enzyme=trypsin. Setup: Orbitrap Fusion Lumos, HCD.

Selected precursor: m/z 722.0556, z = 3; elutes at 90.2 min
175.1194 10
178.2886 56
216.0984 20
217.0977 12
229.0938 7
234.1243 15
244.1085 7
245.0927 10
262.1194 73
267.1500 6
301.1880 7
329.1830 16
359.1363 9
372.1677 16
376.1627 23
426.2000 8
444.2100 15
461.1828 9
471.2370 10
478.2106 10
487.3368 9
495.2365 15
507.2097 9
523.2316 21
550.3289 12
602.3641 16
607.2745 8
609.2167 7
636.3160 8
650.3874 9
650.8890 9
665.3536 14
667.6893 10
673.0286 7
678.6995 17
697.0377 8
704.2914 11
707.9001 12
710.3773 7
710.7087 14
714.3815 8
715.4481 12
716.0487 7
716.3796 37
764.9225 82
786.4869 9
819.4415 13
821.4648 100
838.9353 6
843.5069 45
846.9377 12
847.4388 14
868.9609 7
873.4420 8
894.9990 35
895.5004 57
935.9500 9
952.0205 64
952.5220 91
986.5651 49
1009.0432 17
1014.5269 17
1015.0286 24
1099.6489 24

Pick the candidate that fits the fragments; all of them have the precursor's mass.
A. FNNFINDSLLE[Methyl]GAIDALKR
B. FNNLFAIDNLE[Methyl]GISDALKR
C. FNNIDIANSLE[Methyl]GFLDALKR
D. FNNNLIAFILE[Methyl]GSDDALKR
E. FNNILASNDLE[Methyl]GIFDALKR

Selected: A, FNNFINDSLLE[Methyl]GAIDALKR. Matched b and y ions by option: 20 for A, 10 for B, 9 for C, 9 for D and 8 for E.

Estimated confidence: strong, 90%
Annotation:
821.4648 → y15++
952.5220 → y17++ 13C
764.9225 → y14++
262.1194 → b2
952.0205 → y17++
895.5004 → y16++ 13C
986.5651 → y9
843.5069 → y8
716.3796 → prec-NH3+++
894.9990 → y16++
1099.6489 → y10
376.1627 → b3
523.2316 → b4
1009.0432 → y18++
602.3641 → y5
234.1243 → a2
495.2365 → a4
707.9001 → y13++
550.3289 → y10++
715.4481 → y6
175.1194 → y1
245.0927 → b2-NH3
650.8890 → y12++ 13C
359.1363 → b3-NH3
650.3874 → y12++
487.3368 → y4
786.4869 → y7
636.3160 → b5
244.1085 → b2-H2O
229.0938 → int NN
673.0286 → y18+++
716.0487 → prec-H2O+++